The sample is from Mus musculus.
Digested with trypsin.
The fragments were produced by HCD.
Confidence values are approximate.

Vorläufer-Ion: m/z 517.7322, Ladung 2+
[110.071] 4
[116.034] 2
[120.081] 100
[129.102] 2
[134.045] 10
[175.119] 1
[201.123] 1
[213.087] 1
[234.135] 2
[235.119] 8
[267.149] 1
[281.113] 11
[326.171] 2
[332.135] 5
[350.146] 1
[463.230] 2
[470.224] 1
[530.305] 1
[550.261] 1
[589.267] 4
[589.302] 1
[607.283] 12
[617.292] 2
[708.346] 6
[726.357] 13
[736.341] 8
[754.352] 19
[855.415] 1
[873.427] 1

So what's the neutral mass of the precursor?
1033.450 Da, i.e. (m/z − 1.00728) × 2.

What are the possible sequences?
HPDLSGFFD
Confidence: 99%

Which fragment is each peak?
120.081 -> immonium F; 754.352 -> b7; 726.357 -> a7; 607.283 -> b6; 281.113 -> y2; 134.045 -> y1; 235.119 -> b2; 736.341 -> b7-H2O; 332.135 -> b3-H2O; 110.071 -> immonium H; 589.267 -> b6-H2O; 463.230 -> b4; 116.034 -> y1-H2O; 617.292 -> internal PDLSGF; 326.171 -> internal PDL; 550.261 -> b5; 350.146 -> b3; 201.123 -> internal LS; 213.087 -> internal PD; 470.224 -> internal PDLSG

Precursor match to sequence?
The calculated m/z equals 517.7325; accordingly, the error equals -0.6 ppm.

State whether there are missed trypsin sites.
The peptide contains none.

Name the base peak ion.
Peak m/z 120.081 -> immonium F: the immonium ion of phenylalanine.

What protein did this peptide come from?
Fibrinogen alpha chain (Fga, E9PV24), residues 461 to 469 (shared; other genes: 1).